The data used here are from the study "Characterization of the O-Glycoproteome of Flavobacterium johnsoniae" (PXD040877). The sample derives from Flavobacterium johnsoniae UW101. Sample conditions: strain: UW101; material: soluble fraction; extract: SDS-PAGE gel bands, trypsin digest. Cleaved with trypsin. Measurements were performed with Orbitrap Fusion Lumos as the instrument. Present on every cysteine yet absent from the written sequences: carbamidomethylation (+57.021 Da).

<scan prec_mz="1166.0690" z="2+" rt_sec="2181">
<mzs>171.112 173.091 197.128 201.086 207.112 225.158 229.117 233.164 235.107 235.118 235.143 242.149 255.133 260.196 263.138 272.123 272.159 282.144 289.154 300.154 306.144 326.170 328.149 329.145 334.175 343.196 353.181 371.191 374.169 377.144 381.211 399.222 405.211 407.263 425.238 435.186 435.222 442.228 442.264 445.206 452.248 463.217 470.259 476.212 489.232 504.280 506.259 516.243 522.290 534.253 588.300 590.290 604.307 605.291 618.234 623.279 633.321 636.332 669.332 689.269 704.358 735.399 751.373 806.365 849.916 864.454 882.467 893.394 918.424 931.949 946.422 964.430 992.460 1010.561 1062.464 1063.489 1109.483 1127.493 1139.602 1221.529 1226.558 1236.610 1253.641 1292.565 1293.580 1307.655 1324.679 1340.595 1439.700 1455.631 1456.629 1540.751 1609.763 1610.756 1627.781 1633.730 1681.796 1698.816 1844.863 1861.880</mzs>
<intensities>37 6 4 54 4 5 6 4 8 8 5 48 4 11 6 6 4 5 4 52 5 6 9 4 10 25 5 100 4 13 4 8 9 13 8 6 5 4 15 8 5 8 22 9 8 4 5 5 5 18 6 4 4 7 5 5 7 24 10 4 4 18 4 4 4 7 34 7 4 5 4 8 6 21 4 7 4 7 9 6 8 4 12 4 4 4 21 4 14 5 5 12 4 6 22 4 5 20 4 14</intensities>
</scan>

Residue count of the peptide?
It has 21 residues.

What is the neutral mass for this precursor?
Neutral mass: 2330.123 Da; formula: (m/z − 1.00728) × 2.

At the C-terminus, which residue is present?
It is lysine (K).

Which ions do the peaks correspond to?
| m/z | ion |
|---|---|
| 260.196 | y2 +IK |
| 407.263 | y3 +F |
| 522.290 | y4 +D |
| 636.332 | y5 +N |
| 735.399 | y6 +V |
| 882.467 | y7 +F |
| 1010.561 | y8 +K |
| 1139.602 | y9 +E |
| 1253.641 | y10 +N |
| 1324.679 | y11 +A |
| 1439.700 | y12 +D |
| 1540.751 | y13 +T |
| 1627.781 | y14 +S |
| 1698.816 | y15 +A |
| 849.916 | y15^2 |
| 1861.880 | y16 +Y |
| 171.112 | b2 +AV |
| 242.149 | b3 +A |
| 371.191 | b4 +E |
| 470.259 | b5 +V |
| 633.321 | b6 +Y |
| 704.358 | b7 +A |
| 504.280 | y4-18 |
| 864.454 | y7-18 |
| 1236.610 | y10-17 |
| 1307.655 | y11-17 |
| 1609.763 | y14-18 |
| 1610.756 | y14-17 |
| 1681.796 | y15-17 |
| 1844.863 | y16-17 |
| 353.181 | b4-18 |
| 452.248 | b5-18 |
| 343.196 | a4 |
| 442.264 | a5 |
| 173.091 | internal-AE-28 |
| 201.086 | internal-AE |
| 207.112 | internal-YA-28 |
| 229.117 | internal-EV |
| 235.107 | internal-YA |
| 235.143 | internal-VY-28 |
| 263.138 | internal-VY |
| 282.144 | internal-VAE-18 |
| 300.154 | internal-VAE |
| 329.145 | internal-VND |
| 334.175 | internal-VYA |
| 377.144 | internal-NDF |
| 399.222 | internal-VAEV |
| 405.211 | internal-EKF |
| 463.217 | internal-AEVY |
| 476.212 | internal-FVND |

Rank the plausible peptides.
AVAEVYASTDANEKFVNDFIK
Match probability: 99%